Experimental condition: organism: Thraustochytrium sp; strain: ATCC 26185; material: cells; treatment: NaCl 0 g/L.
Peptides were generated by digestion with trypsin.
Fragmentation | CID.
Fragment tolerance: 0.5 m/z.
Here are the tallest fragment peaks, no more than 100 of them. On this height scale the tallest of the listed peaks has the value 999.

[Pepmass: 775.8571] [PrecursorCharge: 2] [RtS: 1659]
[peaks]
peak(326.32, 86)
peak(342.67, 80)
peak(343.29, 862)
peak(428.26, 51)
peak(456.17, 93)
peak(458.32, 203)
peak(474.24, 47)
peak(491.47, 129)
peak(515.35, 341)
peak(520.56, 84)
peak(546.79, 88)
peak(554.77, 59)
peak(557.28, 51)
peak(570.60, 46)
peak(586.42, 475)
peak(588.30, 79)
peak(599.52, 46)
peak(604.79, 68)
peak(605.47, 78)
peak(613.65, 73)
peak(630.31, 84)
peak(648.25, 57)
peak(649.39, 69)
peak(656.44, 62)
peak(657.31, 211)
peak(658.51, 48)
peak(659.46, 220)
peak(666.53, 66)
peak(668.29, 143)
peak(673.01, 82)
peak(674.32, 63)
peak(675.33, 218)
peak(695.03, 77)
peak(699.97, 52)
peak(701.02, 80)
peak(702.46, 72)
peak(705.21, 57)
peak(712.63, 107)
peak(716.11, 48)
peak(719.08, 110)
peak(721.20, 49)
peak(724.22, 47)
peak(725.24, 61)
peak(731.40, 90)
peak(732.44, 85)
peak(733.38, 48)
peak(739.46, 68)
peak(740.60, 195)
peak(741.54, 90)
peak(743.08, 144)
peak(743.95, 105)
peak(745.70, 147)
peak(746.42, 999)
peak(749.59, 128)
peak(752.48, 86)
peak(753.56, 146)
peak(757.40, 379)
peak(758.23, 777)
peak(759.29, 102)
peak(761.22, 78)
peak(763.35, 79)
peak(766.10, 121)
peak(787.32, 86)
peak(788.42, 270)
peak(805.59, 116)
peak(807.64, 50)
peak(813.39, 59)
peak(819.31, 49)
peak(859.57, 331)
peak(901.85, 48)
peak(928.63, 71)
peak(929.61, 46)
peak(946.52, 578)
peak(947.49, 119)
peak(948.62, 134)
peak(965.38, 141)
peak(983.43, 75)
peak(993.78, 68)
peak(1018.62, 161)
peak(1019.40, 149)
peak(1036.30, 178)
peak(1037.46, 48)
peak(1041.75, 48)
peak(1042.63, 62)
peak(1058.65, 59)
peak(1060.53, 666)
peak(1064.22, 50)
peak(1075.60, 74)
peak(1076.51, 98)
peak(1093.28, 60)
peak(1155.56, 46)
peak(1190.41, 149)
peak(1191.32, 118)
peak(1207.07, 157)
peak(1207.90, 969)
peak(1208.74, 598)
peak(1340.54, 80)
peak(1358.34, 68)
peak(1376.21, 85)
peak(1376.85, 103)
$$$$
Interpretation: GSAQFNSLC[Carbamidomethyl]AGDPAR
Est. probability: 99%
Mods: carbamidomethylation on C9
Formula: C63H99N21O23S
Precursor mass error: +3.4 ppm
Explained intensity: 39%
Backbone bonds with an ion: 9 of 14
Observed mass: 1549.700 Da
Explained peaks: 746.42: y7, 343.29: y3, 1060.53: y10, 946.52: y9, 586.42: y6, 515.35: y5, 859.57: y8, 788.42: b8-NH3, 675.33: b7-NH3, 458.32: y4, 668.29: y12++, 965.38: b9, 805.59: b8, 1076.51: b11-NH3, 326.32: b4-H2O or y3-NH3, 588.30: b6-NH3, 605.47: b6, 1075.60: b11-H2O, 674.32: b7-H2O, 1042.63: y10-H2O, 474.24: b5-NH3